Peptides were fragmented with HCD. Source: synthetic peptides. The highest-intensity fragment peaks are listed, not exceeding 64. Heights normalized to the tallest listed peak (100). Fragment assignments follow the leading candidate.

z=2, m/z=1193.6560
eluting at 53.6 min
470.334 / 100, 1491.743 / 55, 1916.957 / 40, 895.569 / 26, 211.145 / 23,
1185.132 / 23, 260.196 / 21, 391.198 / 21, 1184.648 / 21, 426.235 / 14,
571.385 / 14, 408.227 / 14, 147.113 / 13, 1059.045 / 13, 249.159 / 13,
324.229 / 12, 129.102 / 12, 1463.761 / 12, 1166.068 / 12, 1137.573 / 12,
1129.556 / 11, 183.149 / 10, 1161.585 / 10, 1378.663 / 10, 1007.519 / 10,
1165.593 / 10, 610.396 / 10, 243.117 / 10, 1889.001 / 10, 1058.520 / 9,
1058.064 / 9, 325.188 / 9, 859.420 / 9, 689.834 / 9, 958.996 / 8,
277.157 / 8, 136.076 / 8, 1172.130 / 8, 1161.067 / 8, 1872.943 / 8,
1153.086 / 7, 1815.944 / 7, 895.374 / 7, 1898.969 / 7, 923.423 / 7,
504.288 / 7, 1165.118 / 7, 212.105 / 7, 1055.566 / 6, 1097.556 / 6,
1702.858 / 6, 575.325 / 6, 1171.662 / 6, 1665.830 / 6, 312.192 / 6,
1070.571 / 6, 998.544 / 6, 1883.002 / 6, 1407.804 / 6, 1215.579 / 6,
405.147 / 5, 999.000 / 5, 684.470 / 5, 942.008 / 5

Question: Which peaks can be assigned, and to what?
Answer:
147.113: y1 +K
260.196: y2 +I
470.334: y4 +PL
571.385: y5 +T
684.470: y6 +L
895.569: y8 +PN
1883.002: y16
942.008: y16 2+
998.544: y17 2+ +L
1055.566: y18 2+ +N
277.157: b2 +YL
391.198: b3 +N
504.288: b4 +L
575.325: b5 +A
1378.663: b11
689.834: b11 2+
1491.743: b12 +I
1702.858: b14 +PN
1815.944: b15 +L
1916.957: b16 +T
958.996: b16 2+
1007.519: b17 2+ +P
129.102: y1-H2O
1898.969: b16-H2O
999.000: b17-NH3 2+
249.159: a2
1463.761: a12
1184.648: precursor-H2O 2+
1185.132: precursor-NH3 2+
183.149: int. IP-CO
211.145: int. IP
212.105: int. PN
312.192: int. LTP
324.229: int. PLI
325.188: int. IPN
426.235: int. PNLT
136.076: imm. Y

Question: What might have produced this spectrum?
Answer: YLNLAMC[+57.0215]NLREIPNLTPLIK 99%

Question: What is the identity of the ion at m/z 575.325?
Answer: At m/z 575.325: b5, corresponding to the first 5 residues (YLNLA), charge 1+.

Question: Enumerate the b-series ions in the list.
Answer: b2, b3, b4, b5, b11, b12, b14, b15, b16 and b17.

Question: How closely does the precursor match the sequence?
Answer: Theoretical m/z 1193.6529; mass error +2.6 ppm.

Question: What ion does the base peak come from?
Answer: Peak at m/z 470.334, assigned y4: the last 4 residues (PLIK), charge 1+.